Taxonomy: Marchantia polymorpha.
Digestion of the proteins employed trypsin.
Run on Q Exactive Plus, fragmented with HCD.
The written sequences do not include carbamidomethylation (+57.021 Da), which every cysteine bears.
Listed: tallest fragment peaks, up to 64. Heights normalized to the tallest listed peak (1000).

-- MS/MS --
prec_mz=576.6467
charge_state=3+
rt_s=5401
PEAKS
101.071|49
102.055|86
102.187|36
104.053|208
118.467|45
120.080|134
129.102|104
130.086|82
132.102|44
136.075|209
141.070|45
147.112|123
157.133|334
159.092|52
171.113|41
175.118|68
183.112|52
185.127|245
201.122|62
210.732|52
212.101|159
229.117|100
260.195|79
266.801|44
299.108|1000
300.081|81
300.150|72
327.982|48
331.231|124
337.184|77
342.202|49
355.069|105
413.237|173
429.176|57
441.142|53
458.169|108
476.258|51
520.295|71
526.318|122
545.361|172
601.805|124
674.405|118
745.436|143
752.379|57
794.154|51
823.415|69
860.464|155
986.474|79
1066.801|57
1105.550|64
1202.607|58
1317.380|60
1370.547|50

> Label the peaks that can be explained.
{"y1 +K": 147.112, "y2 +L": 260.195, "y3 +A": 331.231, "y5 +TI": 545.361, "y6 +E": 674.405, "y7 +A": 745.436, "y8 +D": 860.464, "y10 +NM": 1105.550, "y11 +P": 1202.607, "y11++": 601.805, "b2 +AL": 185.127, "b4 +ID": 413.237, "b5 +L": 526.318, "y1-H2O": 129.102, "y1-NH3": 130.086, "a2": 157.133, "int(LID)": 342.202, "int(PNMD)": 458.169, "imm. E": 102.055, "imm. M": 104.053}

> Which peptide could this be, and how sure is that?
1) ALIDLPNMDAETIALK | 0.99